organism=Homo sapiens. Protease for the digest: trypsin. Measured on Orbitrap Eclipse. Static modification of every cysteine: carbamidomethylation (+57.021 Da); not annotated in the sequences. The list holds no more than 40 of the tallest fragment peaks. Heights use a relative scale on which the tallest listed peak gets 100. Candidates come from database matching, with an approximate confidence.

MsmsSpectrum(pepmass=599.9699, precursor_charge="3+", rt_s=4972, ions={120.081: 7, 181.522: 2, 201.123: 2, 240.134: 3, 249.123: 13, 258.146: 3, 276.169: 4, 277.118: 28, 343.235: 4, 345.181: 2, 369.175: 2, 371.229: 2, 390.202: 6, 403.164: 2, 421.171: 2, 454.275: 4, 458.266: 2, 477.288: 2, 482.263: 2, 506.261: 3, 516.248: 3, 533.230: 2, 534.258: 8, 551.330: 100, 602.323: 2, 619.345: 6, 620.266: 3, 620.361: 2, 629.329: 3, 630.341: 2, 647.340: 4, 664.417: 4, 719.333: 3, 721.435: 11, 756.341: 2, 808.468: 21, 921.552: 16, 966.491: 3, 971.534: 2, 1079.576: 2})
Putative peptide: AAFHPTMPLIVSGADDR
Certainty: fairly confident
PTMs: none
Chemical formula: C79H124N22O24S
Monoisotopic mass: 1796.8880 Da
Error: -0.0 ppm
Intensity explained: 7%
Bonds covered: 4 of 16
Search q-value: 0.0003
Organism: Homo sapiens
Measured neutral mass: 1796.888 Da
Specificity: one end was not made by the enzyme
Order taken from the database: A1-L9, G13-R17
Assigned peaks:
y5+: 533.230
y6+: 620.266
y7+: 719.333
b9+: 966.491
b10+: 1079.576
immonium F: 120.081